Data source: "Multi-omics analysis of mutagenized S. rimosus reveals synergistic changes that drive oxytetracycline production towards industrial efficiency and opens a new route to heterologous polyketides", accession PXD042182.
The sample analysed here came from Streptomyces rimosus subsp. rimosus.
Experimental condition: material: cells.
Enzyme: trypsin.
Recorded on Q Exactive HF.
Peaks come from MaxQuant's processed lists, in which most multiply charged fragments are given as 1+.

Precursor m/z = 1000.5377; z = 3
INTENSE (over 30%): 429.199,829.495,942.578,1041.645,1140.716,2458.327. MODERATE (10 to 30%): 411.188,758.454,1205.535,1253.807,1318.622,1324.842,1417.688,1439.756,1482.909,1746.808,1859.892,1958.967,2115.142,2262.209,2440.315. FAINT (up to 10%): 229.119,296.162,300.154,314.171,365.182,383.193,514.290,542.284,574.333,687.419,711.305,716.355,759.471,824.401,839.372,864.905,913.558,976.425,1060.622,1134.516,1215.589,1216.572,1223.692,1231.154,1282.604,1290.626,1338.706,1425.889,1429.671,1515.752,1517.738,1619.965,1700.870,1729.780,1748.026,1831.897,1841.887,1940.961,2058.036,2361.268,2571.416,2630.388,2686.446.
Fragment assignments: y5 = 574.333 | y6 = 687.419 | y7 = 758.454 | y8 = 829.495 | y9 = 942.578 | y10 = 1041.645 | y11 = 1140.716 | y12 = 1253.807 | y13 = 1324.842 | y14 = 1425.889 | y15 = 1482.909 | y16 = 1619.965 | y17 = 1748.026 | y20 = 2115.142 | y21 = 2262.209 | y22 = 2361.268 | y23 = 2458.327 | y24 = 2571.416 | y25 = 2686.446 | b3 = 314.171 | b4 = 429.199 | b5 = 542.284 | b16 = 1746.808 | b17 = 1859.892 | b18 = 1958.967 | b19 = 2058.036 | y23-H2O = 2440.315 | b3-H2O = 296.162 | b4-H2O = 411.188 | b16-NH3 = 1729.780 | b16-H2O 2+ = 864.905 | b17-H2O = 1841.887 | b18-H2O = 1940.961 | a5 = 514.290 | a17 = 1831.897 | int. LD = 229.119 | int. ALD = 300.154
Shortlist: {"EALDIPVFHDDQHGTAIVVLAALTNALR": 0.99}
PTMs: none; Molecular formula: C134H215N37O41; Calculated monoisotopic mass: 2998.5876 Da; Intensity explained: 75%; Backbone bonds with an ion: 19 of 27; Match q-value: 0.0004; Observed mass: 2998.591 Da; Residues the ladder does not order: E1-L3, H9-D11, T24-R28